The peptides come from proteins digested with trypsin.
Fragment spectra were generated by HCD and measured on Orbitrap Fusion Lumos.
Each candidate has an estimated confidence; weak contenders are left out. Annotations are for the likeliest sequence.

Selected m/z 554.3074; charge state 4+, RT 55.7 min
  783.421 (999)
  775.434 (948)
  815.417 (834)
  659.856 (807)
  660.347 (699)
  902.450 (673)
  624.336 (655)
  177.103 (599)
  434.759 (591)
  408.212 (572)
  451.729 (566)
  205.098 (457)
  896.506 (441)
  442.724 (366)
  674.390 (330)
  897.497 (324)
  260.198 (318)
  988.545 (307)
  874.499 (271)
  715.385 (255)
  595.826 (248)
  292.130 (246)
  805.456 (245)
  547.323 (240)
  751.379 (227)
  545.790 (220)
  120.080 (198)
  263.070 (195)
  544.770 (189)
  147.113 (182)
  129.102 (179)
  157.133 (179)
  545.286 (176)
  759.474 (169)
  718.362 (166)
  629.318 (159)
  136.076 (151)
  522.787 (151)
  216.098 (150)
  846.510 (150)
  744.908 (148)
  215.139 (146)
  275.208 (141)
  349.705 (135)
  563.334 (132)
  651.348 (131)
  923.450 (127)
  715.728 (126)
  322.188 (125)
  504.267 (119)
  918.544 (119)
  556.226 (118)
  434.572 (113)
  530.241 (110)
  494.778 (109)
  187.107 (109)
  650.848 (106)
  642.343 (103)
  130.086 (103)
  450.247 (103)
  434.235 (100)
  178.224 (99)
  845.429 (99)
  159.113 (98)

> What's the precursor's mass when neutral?
The neutral mass is 2213.200 Da, from (m/z − 1.00728) × 4.

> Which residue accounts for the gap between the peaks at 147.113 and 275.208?
The gap comes to 128.095. The residue that fits is lysine (K), residue mass 128.095.

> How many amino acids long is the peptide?
The peptide is 22 residues long.

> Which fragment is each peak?
y1 147.113, y2 275.208, y6 674.390, y7 775.434, y8 874.499, y9 988.545, y9++ 494.778, y11++ 595.826, y12++ 624.336, y13++ 659.856, y15++ 744.908, b5 450.247, b6 563.334, b8 783.421, b9 896.506, y1-H2O 129.102, y1-NH3 130.086, y13-H2O++ 650.848, y13-NH3++ 651.348, internal-IAH 322.188, immonium Y 136.076

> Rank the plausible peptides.
AGIAHLYGIAGTTNVTGDQVKK
Confidence in the match: 90%

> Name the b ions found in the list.
b5, b6, b8 and b9.

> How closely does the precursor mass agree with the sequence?
Theoretical m/z = 554.3024, thus error = +9.0 ppm.